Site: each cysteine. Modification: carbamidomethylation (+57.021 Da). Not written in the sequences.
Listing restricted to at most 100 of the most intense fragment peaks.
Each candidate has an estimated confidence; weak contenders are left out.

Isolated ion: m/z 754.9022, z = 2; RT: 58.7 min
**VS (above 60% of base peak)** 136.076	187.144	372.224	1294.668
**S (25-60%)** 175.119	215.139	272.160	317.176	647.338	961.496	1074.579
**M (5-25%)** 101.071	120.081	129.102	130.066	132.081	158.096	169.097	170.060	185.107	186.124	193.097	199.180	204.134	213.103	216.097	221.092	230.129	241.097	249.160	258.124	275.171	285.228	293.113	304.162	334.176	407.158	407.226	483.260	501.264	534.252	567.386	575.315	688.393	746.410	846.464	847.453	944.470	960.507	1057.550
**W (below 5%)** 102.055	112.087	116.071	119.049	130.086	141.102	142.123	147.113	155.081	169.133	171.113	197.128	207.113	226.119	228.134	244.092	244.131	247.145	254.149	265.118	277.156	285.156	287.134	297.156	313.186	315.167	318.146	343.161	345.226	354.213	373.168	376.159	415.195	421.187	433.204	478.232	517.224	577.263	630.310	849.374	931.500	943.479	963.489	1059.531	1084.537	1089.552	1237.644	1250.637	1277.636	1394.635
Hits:
1) TLGYLNTVLTEER, probability 99%
PTMs: none; Monoisotopic mass: 1507.7882 Da; Mass error: +1.1 ppm; Explained intensity: 58%; Backbone bonds with an ion: 11 of 12; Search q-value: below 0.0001
Ions assigned: 187.144 a2, 136.076 imm(Y), 1294.668 y11, 961.496 y8, 1074.579 y9, 215.139 b2, 272.160 b3, 175.119 y1, 647.338 y5, 847.453 y7, 304.162 y2, 746.410 y6, 193.097 int. GY-28, 534.252 y4, 944.470 y8-17, 249.160 int. YL-28, 221.092 int. GY, 1057.550 y9-17, 334.176 int. LGY, 216.097 int. NT, 1237.644 y10, 197.128 b2-18, 517.224 y4-17, 254.149 b3-18, 1277.636 y11-17, 433.204 y3, 630.310 y5-17, 415.195 y3-18, 297.156 int. NTV-18, 315.167 int. NTV, 171.113 int. LG, 228.134 int. LN, 943.479 y8-18, 287.134 y2-17, 102.055 imm(E), 112.087 imm(R-17), 277.156 int. YL
Likely interfering peptide: WAYENVVFEPAGK [z=2] - 147.113 y1, 204.134 y2, 258.124 b2, 275.171 y3, 372.224 y4, 421.187 b3, 501.264 y5, 1089.552 y10

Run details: Sample details: material: cell pellet. Enzyme: trypsin. Instrument | Q Exactive.